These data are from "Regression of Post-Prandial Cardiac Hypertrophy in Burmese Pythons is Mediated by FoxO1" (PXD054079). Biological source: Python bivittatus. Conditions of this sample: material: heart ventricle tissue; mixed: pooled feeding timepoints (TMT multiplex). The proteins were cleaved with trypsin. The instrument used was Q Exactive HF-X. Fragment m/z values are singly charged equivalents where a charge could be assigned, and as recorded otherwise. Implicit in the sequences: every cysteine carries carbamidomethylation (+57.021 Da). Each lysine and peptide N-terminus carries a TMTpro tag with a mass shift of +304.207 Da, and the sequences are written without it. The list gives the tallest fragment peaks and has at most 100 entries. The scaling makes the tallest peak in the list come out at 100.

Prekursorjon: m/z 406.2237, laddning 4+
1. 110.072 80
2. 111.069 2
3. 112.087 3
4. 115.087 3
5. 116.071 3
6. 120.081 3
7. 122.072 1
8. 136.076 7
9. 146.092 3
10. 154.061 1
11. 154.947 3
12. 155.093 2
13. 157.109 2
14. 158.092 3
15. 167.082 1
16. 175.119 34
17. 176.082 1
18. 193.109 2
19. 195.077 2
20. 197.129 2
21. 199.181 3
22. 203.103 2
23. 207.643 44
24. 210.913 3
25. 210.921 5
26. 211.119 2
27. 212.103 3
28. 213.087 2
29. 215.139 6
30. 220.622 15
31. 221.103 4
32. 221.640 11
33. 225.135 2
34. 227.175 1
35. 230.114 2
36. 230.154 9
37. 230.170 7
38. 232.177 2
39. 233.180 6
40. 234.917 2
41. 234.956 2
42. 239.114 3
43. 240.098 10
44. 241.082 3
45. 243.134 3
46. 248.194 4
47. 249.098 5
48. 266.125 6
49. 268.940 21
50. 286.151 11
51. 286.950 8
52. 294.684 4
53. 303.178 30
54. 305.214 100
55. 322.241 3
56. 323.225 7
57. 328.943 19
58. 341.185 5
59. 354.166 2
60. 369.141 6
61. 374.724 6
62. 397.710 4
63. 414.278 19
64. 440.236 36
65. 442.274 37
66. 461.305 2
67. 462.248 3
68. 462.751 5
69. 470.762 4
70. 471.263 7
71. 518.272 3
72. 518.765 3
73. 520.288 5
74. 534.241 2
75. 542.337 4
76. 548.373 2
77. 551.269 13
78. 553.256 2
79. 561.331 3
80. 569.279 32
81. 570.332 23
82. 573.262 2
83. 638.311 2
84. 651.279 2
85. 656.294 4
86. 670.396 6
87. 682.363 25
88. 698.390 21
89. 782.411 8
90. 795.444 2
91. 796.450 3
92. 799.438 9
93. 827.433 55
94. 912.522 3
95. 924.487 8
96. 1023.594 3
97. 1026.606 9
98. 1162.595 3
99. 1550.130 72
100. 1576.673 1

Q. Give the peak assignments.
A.
ion	m/z
y1	175.119
y2	303.178
y3	440.236
y3 2+	220.622
y4	569.279
y5	682.363
y6	795.444
y7	924.487
y7 2+	462.751
b1	442.274
b1 2+	221.640
b2	570.332
b3	698.390
b4	827.433
b5 2+	470.762
y1-H2O	157.109
y1-NH3	158.092
y2-NH3	286.151
y4-H2O	551.269
y9-H2O	1162.595
b3-NH3 2+	341.185
b5-NH3 2+	462.248
a1	414.278
a2	542.337
a3	670.396
a4	799.438
internal LL-CO	199.181
internal EL-CO	215.139
internal LL	227.175
internal EL	243.134
internal HQ	266.125
imm H	110.072
imm R-NH3	112.087
intact tag	305.214

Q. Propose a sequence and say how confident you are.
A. HQQELLEHQR, very high, 99%

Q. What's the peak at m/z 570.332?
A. The ion at m/z 570.332 is b2, corresponding to the first 2 residues (HQ), charge 1+.

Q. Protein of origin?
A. histone deacetylase (LOC103058721, A0A9F5MYN6), residues 75 to 84.